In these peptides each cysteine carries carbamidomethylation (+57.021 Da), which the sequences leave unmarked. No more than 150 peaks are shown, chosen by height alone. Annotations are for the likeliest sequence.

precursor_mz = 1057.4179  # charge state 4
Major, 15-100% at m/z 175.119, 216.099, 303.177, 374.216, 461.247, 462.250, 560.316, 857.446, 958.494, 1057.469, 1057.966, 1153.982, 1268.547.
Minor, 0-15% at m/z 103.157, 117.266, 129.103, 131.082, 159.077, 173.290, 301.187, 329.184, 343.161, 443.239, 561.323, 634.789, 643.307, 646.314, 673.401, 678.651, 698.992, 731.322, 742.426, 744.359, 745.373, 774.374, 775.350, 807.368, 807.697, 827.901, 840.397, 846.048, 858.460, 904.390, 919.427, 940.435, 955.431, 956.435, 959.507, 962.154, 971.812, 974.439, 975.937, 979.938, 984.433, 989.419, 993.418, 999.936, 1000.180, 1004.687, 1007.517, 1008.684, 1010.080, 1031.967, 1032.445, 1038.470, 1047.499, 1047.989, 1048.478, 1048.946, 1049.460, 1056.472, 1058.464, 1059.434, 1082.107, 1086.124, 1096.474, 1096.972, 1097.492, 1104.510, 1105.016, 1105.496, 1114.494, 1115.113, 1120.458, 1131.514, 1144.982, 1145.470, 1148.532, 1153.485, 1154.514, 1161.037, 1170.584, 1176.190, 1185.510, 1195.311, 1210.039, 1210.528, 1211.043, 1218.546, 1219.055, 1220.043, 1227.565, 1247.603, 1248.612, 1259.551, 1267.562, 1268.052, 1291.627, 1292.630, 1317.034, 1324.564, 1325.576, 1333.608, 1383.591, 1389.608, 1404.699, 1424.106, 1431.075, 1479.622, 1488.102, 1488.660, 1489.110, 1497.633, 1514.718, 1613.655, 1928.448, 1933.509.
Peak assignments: y1+ +R = 175.12, y2+ +Q = 303.18, y3+ +A = 374.22, y4+ +S = 461.25, y5+ +V = 560.32, y6+ +L = 673.40, y7+ +S[Phospho] = 840.40, y8+ +D = 955.43, y10+ +ET = 1185.51, b2+ +TG = 159.08, b3+ +G = 216.10, b4+ +I = 329.18, b8+ = 744.36, b13+ = 1389.61, b22++ = 1145.47, b27++ = 1431.08, y4-H2O+ = 443.24, y7-H3PO4+ = 742.43, y8-H3PO4+ = 857.45, y9-H3PO4+ = 958.49, y9-H2O+ = 1038.47, y11-H3PO4++ = 634.79, y12-H3PO4+ = 1383.59, y13-H3PO4+ = 1497.63, y18-H3PO4++ = 1048.95, b13-H3PO4+ = 1291.63, b13-H3PO4++ = 646.31, b21-H3PO4++ = 1031.97, b22-H3PO4++ = 1096.47, b23-H3PO4++ = 1153.49, b24-H3PO4++ = 1210.04, b25-H3PO4++ = 1267.56, b26-H3PO4++ = 1324.56, a2+ = 131.08, a4+ = 301.19, internal-NLD = 343.16, y4+ M+1 = 462.25, y5+ M+1 = 561.32, y8+ M+1 = 956.44, b22-H3PO4++ M+1 = 1096.97, b23-H3PO4++ M+1 = 1153.98, b13-H3PO4+ M+1 = 1292.63
ID: TGGIGDSRPPS[Phospho]FHPHAGGGS[Phospho]QENLDNDT[Phospho]ETDS[Phospho]LVSAQR (confidence 0.70); else TGGIGDS[Phospho]RPPSFHPHAGGGS[Phospho]QENLDNDT[Phospho]ETDS[Phospho]LVSAQR (confidence 0.05); else TGGIGDSRPPS[Phospho]FHPHAGGGS[Phospho]QENLDNDTET[Phospho]DS[Phospho]LVSAQR (confidence 0.05)
Positional isomers that this scan does not fully resolve.
Observed mass: 4225.642 Da

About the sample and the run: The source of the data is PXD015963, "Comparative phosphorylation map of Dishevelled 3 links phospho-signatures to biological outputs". The sample was taken from Homo sapiens. Sample conditions: strain: HEK293T; material: cells, anti-FLAG immunoprecipitate (DVL3 gel band); genotype: FLAG-DVL3 overexpression; treatment: Aurora A co-expression; extract: TiO2 phosphopeptide enrichment. Digestion of the proteins employed trypsin. Instrument: LTQ Orbitrap Elite; fragmentation: HCD.